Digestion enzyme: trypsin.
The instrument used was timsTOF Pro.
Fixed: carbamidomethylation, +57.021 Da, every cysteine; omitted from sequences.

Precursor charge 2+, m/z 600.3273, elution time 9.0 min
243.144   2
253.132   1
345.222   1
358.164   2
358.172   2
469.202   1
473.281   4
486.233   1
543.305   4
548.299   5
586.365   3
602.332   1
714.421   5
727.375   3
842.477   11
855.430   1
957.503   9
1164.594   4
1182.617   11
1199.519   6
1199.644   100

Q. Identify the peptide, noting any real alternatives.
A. NKDQQIQLGR
Confidence: 0.99
Next best: n/a

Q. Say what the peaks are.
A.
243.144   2 b2
253.132   1 none
345.222   1 y3
358.164   2 none
358.172   2 b3
469.202   1 b4-17
473.281   4 y4
486.233   1 b4
543.305   4 y9^2+
548.299   5 none
586.365   3 y5
602.332   1 none
714.421   5 y6
727.375   3 b6
842.477   11 y7
855.430   1 b7
957.503   9 y8
1164.594   4 none
1182.617   11 none
1199.519   6 none
1199.644   100 p

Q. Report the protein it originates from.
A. ParB-like partition protein (Amuc_0133, B2ULT3), residues 197 to 206.